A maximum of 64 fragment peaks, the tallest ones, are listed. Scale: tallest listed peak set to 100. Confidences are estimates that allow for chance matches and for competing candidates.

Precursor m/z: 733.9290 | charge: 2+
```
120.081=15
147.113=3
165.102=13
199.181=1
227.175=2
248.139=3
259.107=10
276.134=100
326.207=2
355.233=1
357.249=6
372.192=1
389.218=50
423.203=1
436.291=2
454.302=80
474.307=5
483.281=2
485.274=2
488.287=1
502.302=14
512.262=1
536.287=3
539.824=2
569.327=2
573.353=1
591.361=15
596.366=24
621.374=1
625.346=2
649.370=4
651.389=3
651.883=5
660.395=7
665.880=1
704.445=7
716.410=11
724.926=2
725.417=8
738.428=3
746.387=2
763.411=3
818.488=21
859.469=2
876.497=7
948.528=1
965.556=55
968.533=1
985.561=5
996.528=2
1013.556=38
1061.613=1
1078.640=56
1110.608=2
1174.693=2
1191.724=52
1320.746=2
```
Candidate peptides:
- FQIIFNIHPPLK (near certain, 99%)
Modified residues: none
Precursor error: -0.8 ppm
Matched intensity: 93%
Cleavages seen: 10 of 11
Residues whose order the peaks leave open: P10-L11
Ion assignments: 147.113 y1+, 357.249 y3+, 454.302 y4+, 591.361 y5+, 704.445 y6+, 818.488 y7+, 965.556 y8+, 483.281 y8++, 1078.640 y9+, 539.824 y9++, 1191.724 y10+, 596.366 y10++, 660.395 y11++, 276.134 b2+, 389.218 b3+, 502.302 b4+, 649.370 b5+, 763.411 b6+, 876.497 b7+, 1013.556 b8+, 1110.608 b9+, 1320.746 b11+, 436.291 y4-H2O+, 948.528 y8-NH3+, 1061.613 y9-NH3+, 1174.693 y10-NH3+, 259.107 b2-NH3+, 372.192 b3-NH3+, 485.274 b4-NH3+, 746.387 b6-NH3+, 859.469 b7-NH3+, 996.528 b8-NH3+, 248.139 a2+, 474.307 a4+, 621.374 a5+, 985.561 a8+, 724.926 parent-H2O++, 725.417 parent-NH3++, 199.181 int(II-CO), 227.175 int(II), 355.233 int(QII), 488.287 int(IIFN), 512.262 int(FNIH), 120.081 F immonium

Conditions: Sample details: run type: standard. These are HCD spectra. The peptides are synthetic standards.